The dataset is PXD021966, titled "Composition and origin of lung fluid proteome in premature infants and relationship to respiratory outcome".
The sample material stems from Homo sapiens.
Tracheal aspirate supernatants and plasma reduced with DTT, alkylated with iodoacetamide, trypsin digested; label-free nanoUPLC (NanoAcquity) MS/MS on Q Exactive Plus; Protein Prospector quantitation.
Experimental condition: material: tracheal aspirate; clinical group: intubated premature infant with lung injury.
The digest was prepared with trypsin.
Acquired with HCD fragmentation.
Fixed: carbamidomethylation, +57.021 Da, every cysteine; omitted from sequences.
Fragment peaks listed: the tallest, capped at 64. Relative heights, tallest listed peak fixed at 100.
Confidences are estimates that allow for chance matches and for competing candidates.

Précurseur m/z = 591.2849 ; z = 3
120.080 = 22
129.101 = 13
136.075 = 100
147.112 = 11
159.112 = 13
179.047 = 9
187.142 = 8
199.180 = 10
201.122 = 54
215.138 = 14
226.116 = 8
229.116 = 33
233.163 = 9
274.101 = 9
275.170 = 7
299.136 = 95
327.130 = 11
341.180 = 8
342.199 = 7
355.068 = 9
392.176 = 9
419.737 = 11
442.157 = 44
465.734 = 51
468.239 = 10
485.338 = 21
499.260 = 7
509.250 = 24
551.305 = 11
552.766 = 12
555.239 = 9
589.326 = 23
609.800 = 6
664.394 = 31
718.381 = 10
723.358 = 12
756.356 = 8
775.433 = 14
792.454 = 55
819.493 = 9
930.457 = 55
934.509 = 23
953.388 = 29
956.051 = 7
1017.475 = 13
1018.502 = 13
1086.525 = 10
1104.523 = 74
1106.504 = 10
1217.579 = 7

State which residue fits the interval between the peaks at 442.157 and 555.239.
With a residue mass of 113.084, leucine or isoleucine (L/I) matches the gap of 113.082.

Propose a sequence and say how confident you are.
YYDLISSPDIHGTYK
P(correct): 99%

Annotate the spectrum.
129.101 (y1-H2O+), 136.075 (immonium Y), 147.112 (y1+), 201.122 (int IS), 229.116 (int DL), 299.136 (a2+), 327.130 (b2+), 342.199 (int DLI), 392.176 (int YDL), 442.157 (b3+), 465.734 (y8++), 468.239 (y4+), 509.250 (y9++), 552.766 (y10++), 555.239 (b4+), 718.381 (y6+), 723.358 (y13++), 930.457 (y8+), 1104.523 (y10+)

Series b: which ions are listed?
b2, b3 and b4.

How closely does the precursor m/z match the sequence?
Calc. m/z 591.2894, error -7.7 ppm.

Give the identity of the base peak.
That peak, m/z 136.075, is immonium Y: the immonium ion of tyrosine.